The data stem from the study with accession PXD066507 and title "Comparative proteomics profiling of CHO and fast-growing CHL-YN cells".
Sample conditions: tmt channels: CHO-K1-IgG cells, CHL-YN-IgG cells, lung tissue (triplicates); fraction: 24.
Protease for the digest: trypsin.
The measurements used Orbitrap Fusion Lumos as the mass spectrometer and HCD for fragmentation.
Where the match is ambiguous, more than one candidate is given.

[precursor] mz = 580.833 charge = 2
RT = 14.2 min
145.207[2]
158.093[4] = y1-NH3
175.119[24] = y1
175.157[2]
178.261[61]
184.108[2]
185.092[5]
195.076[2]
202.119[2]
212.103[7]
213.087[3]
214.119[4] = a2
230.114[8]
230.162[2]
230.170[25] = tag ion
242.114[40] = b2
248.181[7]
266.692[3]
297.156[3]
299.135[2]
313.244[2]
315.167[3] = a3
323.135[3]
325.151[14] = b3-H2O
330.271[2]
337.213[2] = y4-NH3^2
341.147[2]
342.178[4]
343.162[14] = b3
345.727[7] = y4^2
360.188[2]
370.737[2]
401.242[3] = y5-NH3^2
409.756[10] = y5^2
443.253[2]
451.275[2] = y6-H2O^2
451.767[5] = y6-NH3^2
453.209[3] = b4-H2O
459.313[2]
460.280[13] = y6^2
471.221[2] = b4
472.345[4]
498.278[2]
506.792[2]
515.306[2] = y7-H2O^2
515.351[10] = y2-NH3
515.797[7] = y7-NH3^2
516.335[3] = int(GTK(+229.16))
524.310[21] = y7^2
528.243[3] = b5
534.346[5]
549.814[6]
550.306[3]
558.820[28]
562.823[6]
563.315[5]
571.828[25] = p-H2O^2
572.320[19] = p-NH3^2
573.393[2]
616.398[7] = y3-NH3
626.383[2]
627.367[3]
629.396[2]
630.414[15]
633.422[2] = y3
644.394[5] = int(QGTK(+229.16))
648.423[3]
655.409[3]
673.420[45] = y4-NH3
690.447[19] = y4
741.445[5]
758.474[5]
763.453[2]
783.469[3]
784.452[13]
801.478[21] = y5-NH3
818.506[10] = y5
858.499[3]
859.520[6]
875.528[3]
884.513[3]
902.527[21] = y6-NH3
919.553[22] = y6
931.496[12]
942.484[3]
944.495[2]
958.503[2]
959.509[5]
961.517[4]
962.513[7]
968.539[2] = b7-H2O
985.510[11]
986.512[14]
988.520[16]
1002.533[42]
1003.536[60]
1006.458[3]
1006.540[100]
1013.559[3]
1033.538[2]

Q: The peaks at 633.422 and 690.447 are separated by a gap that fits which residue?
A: They sit 57.025 apart, and that matches glycine (G) (residue mass 57.021).

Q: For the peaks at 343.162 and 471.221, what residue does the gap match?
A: A residue mass of 128.059, that of glutamine (Q), matches the observed gap of 128.059.

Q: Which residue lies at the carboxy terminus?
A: Residue: arginine (R).

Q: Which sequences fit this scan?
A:
- (+42.01)-AQTQGTK(+229.16)R | almost certain